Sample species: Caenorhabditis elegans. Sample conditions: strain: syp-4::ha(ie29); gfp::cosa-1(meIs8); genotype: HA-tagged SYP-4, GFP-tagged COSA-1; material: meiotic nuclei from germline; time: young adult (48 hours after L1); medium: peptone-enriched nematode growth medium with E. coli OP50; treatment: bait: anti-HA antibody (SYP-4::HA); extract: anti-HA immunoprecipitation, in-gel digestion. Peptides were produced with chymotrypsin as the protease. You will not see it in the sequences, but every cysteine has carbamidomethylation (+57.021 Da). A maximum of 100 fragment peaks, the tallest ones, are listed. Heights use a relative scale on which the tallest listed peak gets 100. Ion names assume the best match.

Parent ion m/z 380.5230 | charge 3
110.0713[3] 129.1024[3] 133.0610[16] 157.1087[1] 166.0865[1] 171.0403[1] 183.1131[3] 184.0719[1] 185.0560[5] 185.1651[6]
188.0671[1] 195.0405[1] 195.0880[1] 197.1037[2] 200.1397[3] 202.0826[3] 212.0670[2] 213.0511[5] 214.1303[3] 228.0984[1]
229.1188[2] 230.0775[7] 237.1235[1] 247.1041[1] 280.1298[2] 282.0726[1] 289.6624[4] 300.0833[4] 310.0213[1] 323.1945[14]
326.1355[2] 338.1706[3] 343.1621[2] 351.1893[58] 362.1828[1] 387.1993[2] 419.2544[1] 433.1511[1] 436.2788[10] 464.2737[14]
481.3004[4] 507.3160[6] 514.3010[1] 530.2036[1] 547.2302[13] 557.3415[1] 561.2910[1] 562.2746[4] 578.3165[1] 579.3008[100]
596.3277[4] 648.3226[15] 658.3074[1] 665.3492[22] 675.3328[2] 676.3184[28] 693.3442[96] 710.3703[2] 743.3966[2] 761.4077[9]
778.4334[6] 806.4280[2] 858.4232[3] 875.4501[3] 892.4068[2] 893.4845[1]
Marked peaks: 110.0713 Imm-H, 133.0610 y1, 184.0719 internal SN-H2O, 195.0880 internal GH, 197.1037 b2-NH3, 202.0826 internal SN, 214.1303 b2, 229.1188 internal LD, 230.0775 y2-NH3, 247.1041 y2, 323.1945 a3, 338.1706 b6-H2O 2+, 343.1621 internal LDN, 351.1893 b3, 436.2788 a4, 464.2737 b4, 561.2910 b5-H2O, 562.2746 b5-NH3, 579.3008 b5, 665.3492 a6, 675.3328 b6-H2O, 676.3184 b6-NH3, 693.3442 b6, 778.4334 a7, 806.4280 b7, 875.4501 b8-H2O
Proposed peptide: RGHLDNISNN [firm, 99%]
PTMs: none
Monoisotopic mass: 1138.5479 Da
Cleavages seen: 8 of 9
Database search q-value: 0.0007
From protein: Probable aconitate hydratase, mitochondrial (aco-2, P34455)
Location: 601-610
Measured neutral mass: 1138.547 Da
Termini: one end was not made by the enzyme
Residues the ladder does not order: R1-G2